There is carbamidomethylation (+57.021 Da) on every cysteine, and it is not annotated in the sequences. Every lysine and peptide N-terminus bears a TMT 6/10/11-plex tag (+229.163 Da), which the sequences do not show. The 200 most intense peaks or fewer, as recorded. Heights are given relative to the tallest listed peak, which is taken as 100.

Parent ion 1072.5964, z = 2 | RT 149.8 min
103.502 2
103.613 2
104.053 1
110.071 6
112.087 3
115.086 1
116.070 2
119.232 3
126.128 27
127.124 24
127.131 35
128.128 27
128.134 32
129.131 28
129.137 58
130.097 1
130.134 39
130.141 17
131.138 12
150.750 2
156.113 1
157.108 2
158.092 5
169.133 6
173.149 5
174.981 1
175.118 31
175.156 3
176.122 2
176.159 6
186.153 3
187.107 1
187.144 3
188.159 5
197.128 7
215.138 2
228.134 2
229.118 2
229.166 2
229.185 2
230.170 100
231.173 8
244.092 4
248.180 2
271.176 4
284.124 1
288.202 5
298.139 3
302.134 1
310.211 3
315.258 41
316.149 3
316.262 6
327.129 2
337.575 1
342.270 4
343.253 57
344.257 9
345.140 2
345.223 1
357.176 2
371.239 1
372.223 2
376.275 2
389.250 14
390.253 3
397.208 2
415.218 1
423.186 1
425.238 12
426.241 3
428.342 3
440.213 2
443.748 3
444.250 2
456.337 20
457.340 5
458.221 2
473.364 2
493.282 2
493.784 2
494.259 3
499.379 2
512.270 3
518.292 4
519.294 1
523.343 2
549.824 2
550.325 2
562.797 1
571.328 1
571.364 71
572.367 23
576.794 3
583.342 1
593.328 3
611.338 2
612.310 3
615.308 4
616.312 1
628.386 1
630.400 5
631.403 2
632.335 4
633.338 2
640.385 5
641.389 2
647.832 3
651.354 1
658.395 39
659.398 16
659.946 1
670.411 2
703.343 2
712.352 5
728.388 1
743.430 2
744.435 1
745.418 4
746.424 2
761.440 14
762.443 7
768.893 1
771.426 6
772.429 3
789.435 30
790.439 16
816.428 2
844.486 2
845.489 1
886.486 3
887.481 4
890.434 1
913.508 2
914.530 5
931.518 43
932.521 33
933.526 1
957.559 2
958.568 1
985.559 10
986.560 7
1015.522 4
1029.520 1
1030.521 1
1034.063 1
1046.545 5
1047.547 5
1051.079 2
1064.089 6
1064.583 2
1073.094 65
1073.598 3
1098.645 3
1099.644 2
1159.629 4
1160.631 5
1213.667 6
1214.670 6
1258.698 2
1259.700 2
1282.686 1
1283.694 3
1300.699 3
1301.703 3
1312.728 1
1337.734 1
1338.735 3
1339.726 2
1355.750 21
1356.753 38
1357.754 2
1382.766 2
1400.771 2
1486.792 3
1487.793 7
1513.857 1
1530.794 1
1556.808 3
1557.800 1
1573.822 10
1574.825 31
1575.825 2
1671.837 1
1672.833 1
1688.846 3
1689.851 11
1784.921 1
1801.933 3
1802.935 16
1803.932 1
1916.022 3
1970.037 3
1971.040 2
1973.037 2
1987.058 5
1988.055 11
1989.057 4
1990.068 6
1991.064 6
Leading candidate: ILDSMPVLDSVLNETLR
Certainty: 0.99
Mods: only the fixed ones
Molecular formula: C91[13C]4H163N22[15N]O30S
Calculated monoisotopic mass: 2143.1761 Da
Explained intensity: 76%
Cleavages seen: 16 of 16
Precursor neutral mass: 2143.178 Da
Residues whose order the peaks leave open: none
Peak annotations: 230.170 is tag ion; 571.364 is b3; 129.137 is reporter; 343.253 is b1; 931.518 is y8; 315.258 is a1; 130.134 is reporter; 658.395 is b4; 127.131 is reporter; 932.521 is y8 iso1; 128.134 is reporter; 175.118 is y1; 789.435 is b5; 129.131 is reporter; 126.128 is reporter; 128.128 is reporter; 127.124 is reporter; 572.367 is b3 iso1; 1355.750 is y12; 456.337 is b2; 130.141 is reporter; 790.439 is b5 iso1; 659.398 is b4 iso1; 761.440 is a5; 389.250 is y3; 131.138 is reporter; 425.238 is int(PVLD); 1573.822 is y14; 985.559 is b7; 344.257 is b1 iso1; 231.173 is tag ion iso1; 986.560 is b7 iso1; 197.128 is int(PV); 762.443 is a5 iso1; 771.426 is b5-18; 1214.670 is b9 iso1; 169.133 is int(PV-28); 1213.667 is b9; 1064.089 is precursor-17^2+; 316.262 is a1 iso1; 640.385 is b4-18; 158.092 is y1-17; 1160.631 is y10 iso1; 1046.545 is y9; 457.340 is b2 iso1; 288.202 is y2; 630.400 is a4; 1047.547 is y9 iso1; 632.335 is y5; 1159.629 is y10; 745.418 is y6; 615.308 is y5-17; 244.092 is int(NE); 271.176 is y2-17; 518.292 is y4; 316.149 is int(LDS); 112.087 is imm. R-17; 390.253 is y3 iso1; 428.342 is a2; 426.241 is int(PVLD) iso1; 298.139 is int(LDS-18); 1801.933 is y16; 1098.645 is b8; 310.211 is int(PVL); 1688.846 is y15; 772.429 is b5-18 iso1; 886.486 is b6; 187.144 is int(TL-28); 1301.703 is b10 iso1; 512.270 is int(PVLDS); 1486.792 is y13; 1300.699 is b10; 1556.808 is y14-17; 228.134 is int(LN); 215.138 is int(TL); 372.223 is y3-17; 1099.644 is b8 iso1; 327.129 is int(NET-18); 1259.700 is y11 iso1; 844.486 is y7; 176.122 is y1 iso1; 357.176 is int(LNE); 631.403 is a4 iso1; 641.389 is b4-18 iso1; 746.424 is y6 iso1; 229.118 is int(LD); 1064.583 is precursor-17^2+ iso1; 1258.698 is y11; 913.508 is y8-18; 458.221 is int(LNET); 633.338 is y5 iso1; 345.140 is int(NET); 957.559 is a7; 611.338 is int(PVLDSV); 157.108 is y1-18; 845.489 is y7 iso1; 728.388 is y6-17; 1029.520 is y9-17; 616.312 is y5-17 iso1; 104.053 is imm. M; 519.294 is y4 iso1; 415.218 is int(VLDS); 1282.686 is b10-18; 1557.800 is y14-17 iso1; 933.526 is y8 iso2; 187.107 is int(SV); 302.134 is int(DSV); 284.124 is int(DSV-18); 1030.521 is y9-17 iso1; 371.239 is y3-18; 958.568 is a7 iso1; 1337.734 is y12-18

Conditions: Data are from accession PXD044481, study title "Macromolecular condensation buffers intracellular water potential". In terms of species, the sample is from Mus musculus. Lysis in urea, Lys-C/trypsin digestion, TMT10plex labelling, pooled, basic pH reverse-phase fractionation into 18 fractions, nanoLC-MS/MS on Q Exactive Plus, data-dependent acquisition. Sample conditions: material: primary lung fibroblasts; tmt channels: control, hypoosmotic, hyperosmotic, low temperature, high temperature (duplicates) mixed in one run. The enzyme used for digestion was trypsin. Which fragmentation method? HCD.